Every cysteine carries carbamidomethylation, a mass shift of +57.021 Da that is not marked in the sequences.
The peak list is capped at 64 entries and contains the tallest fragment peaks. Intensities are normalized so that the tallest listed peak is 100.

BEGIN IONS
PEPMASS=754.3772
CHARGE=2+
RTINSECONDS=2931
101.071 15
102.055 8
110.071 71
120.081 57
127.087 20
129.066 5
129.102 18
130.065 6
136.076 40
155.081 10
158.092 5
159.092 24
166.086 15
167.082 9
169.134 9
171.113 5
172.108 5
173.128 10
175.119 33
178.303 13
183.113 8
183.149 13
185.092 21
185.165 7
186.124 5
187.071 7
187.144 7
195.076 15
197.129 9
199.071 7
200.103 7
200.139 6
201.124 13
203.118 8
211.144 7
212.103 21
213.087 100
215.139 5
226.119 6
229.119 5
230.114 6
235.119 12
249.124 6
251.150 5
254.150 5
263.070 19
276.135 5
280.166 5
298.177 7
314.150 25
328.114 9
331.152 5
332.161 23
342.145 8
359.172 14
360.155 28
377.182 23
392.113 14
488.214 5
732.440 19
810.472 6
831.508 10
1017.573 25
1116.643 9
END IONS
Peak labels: 175.119 = y1 +R; 732.440 = y6; 831.508 = y7 +V; 1017.573 = y9 +GE; 1116.643 = y10 +V; 263.070 = b2 +M(ox)D; 392.113 = b3 +E; 158.092 = y1-NH3; 199.071 = b2-CH4SO; 328.114 = b3-CH4SO; 280.166 = internal PVT-H2O; 298.177 = internal PVT; 102.055 = E immonium; 120.081 = F immonium
Matches:
1. M(ox)DEVGEVPVTIFR (prob. 0.99)
PTMs: oxidation on M1; Elemental formula: C66H106N16O22S; Calculated monoisotopic mass: 1506.7388 Da; Precursor error: +0.7 ppm; Intensity explained: 24%; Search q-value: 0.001; Taxon: Scylla paramamosain; Precursor neutral mass: 1506.740 Da; Order taken from the database: M1-D2, G5-E6, P8-F12

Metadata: The sample was taken from Scylla paramamosain. For digestion, trypsin was used. Mass spectrometer: Orbitrap Fusion Lumos. Fragmentation method: HCD.